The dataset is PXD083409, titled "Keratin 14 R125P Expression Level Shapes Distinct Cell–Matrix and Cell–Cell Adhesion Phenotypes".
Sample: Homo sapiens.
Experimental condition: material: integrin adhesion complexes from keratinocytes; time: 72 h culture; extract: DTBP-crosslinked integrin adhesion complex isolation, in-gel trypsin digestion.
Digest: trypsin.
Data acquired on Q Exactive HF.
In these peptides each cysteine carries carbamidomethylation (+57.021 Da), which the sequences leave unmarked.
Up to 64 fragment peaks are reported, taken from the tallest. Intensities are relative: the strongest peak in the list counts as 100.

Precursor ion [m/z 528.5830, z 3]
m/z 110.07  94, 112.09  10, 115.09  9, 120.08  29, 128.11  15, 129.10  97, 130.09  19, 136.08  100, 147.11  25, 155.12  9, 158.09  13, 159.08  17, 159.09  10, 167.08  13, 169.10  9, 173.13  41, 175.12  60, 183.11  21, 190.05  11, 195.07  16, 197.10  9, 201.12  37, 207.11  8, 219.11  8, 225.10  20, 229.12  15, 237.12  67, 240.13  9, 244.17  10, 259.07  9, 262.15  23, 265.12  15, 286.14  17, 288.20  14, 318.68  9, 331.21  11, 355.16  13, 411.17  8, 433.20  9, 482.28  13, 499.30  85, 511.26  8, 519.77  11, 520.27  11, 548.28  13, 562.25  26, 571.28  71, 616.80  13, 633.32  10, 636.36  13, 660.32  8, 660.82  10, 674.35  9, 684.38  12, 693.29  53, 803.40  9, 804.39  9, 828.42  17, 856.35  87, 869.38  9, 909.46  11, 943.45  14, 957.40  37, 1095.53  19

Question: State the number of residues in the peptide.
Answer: 13 residues long.

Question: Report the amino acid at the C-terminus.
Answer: The residue is arginine (R).

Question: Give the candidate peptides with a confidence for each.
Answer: TYSHGESWHPNLR
Estimated confidence: 0.99

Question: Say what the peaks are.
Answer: 175.12 y1, 288.20 y2, 499.30 y4, 636.36 y5, 318.68 y5^2+, 909.46 y7, 519.77 y8^2+, 1095.53 y9, 548.28 y9^2+, 616.80 y10^2+, 660.32 y11^2+, 265.12 b2, 158.09 y1-NH3, 482.28 y4-NH3, 237.12 a2, 110.07 imm H, 112.09 imm R-NH3, 136.08 imm Y, 159.09 imm W